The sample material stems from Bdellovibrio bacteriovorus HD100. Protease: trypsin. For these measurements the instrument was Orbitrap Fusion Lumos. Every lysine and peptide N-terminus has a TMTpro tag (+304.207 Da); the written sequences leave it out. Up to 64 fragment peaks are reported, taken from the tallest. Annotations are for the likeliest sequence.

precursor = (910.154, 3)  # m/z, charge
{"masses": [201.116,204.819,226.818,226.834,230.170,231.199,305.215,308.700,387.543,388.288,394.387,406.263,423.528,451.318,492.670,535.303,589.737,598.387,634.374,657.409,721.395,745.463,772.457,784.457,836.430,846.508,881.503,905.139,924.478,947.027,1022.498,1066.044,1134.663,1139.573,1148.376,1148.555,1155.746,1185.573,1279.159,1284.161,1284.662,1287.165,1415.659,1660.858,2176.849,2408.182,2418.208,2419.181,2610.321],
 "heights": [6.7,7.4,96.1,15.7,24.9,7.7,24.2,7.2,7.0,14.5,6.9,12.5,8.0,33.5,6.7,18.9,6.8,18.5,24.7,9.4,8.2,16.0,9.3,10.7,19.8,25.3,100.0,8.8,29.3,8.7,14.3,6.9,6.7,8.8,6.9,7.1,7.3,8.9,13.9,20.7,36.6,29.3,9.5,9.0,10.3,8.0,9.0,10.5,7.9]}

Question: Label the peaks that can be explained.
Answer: 305.215 = whole tag; 406.263 = b(1); 451.318 = y(1); 535.303 = b(2); 598.387 = y(2); 634.374 = b(3); 657.409 = y(6)(2+); 721.395 = b(4); 772.457 = y(8)(2+); 784.457 = y(4); 836.430 = b(5); 881.503 = y(5); 924.478 = b(11)(2+); 947.027 = y(11)(2+); 1022.498 = b(7); 1066.044 = b(14)(2+); 1139.573 = b(15)(2+); 1185.573 = b(8); 1415.659 = b(10)

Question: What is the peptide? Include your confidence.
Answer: TEVSDEGYTEKPGEFK (prob. 99%)

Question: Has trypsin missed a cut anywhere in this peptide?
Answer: No site was missed.

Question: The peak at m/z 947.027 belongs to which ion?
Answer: The annotation at m/z 947.027 is y(11)(2+), which stands for the last 11 residues (EGYTEKPGEFK), charge 2+.

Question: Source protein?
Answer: Uncharacterized protein (Bd0149, Q6MRD8), residues 45 to 60.